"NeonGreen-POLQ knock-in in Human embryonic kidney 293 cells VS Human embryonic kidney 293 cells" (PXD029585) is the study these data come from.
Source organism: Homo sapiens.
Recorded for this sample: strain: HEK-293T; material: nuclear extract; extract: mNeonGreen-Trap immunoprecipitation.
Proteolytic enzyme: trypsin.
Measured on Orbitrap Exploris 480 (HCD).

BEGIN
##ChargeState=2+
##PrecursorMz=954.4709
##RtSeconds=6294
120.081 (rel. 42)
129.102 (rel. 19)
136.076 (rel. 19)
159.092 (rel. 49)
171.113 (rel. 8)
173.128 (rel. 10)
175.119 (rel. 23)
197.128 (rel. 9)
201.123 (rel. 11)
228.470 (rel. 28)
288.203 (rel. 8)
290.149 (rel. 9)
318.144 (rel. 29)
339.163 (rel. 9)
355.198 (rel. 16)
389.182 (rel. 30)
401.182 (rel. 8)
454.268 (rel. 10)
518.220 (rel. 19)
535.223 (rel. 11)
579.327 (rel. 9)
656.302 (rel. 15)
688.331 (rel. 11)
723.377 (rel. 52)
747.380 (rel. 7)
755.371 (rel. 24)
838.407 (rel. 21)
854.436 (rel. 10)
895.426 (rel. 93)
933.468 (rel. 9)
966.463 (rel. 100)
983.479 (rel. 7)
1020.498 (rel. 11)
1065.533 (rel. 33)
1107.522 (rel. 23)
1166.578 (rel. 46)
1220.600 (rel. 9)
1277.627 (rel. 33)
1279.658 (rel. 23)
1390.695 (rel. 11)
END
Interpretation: (+42.01)-AGFAELGLSSWLVEQCR
Confidence in the match: 0.99
Modifications: acetylation on the N-terminus
Elemental formula: C85H130N22O26S
Precursor error: +1.3 ppm
Matched intensity: 36%
Backbone bonds with an ion: 11 of 16
Species: Homo sapiens
Neutral mass: 1906.927 Da
Residues whose order the peaks leave open: A1-F3, L12-V13, E14-C16
Annotation:
* 159.09 = imm W
* 120.08 = imm F
* 1277.63 = y11
* 389.18 = b4
* 318.14 = b3
* 175.12 = y1
* 1107.52 = y9
* 518.22 = b5
* 1390.70 = y12
* 1020.50 = y8
* 535.22 = y4
* 688.33 = b7
* 933.47 = y7
* 290.15 = a3
* 1220.60 = y10
* 747.38 = y6